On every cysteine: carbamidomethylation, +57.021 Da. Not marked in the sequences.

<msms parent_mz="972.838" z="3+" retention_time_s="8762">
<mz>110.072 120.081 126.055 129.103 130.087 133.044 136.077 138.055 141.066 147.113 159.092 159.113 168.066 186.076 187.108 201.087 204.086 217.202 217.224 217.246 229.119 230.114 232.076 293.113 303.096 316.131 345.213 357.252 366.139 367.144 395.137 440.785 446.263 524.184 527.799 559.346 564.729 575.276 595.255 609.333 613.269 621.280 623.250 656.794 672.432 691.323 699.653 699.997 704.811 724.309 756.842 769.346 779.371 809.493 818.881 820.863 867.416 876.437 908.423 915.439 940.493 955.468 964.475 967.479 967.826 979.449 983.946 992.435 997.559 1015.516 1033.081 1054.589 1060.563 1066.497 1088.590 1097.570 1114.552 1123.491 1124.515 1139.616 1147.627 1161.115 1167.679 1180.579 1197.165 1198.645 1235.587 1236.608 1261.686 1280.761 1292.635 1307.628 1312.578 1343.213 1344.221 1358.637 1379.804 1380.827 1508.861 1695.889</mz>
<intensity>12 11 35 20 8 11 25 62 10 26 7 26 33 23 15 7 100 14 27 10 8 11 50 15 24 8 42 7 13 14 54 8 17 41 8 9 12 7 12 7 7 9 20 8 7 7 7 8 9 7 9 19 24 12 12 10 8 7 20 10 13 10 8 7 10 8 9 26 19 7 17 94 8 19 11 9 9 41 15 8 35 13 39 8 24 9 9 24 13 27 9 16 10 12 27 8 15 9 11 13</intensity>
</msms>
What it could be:
1. CAYEVTQANGKWEVLIGSTHILTPTK - 99%
Formula: C130H206N34O40S | Calculated monoisotopic mass: 2915.4851 Da | Intensity explained: 46% | Cleavages seen: 18 of 25 | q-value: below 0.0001 | Organism: Homo sapiens
Marked peaks:
110.072,Imm-H
129.103,y1-H2O
130.087,y1-NH3
133.044,a1
136.077,Imm-Y
147.113,y1
159.092,Imm-W
229.119,int(EV)
230.114,int(TQ)
232.076,b2
293.113,int(YE)
316.131,int(WE)
345.213,y3
367.144,a3
395.137,b3
446.263,y4
524.184,b4
527.799,y10^2+
559.346,y5
595.255,a5
623.250,b5
672.432,y6
704.811,b12^2+
724.309,b6
769.346,b13^2+
809.493,y7
818.881,b14^2+
997.559,y9
1033.081,y19^2+
1054.589,y10
1088.590,y20-NH3^2+
1147.627,y21^2+
1167.679,y11
1197.165,y22^2+
1261.686,y23^2+
1280.761,y12
1343.213,y24^2+
1379.804,y13
1508.861,y14

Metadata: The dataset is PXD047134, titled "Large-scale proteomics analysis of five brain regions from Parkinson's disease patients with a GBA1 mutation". Sample source (organism): Homo sapiens. Recorded for this sample: material: brain tissue; clinical group: idiopathic Parkinson's disease. The protein sample was treated with trypsin for digestion. Which instrument and fragmentation? Q Exactive HF and HCD.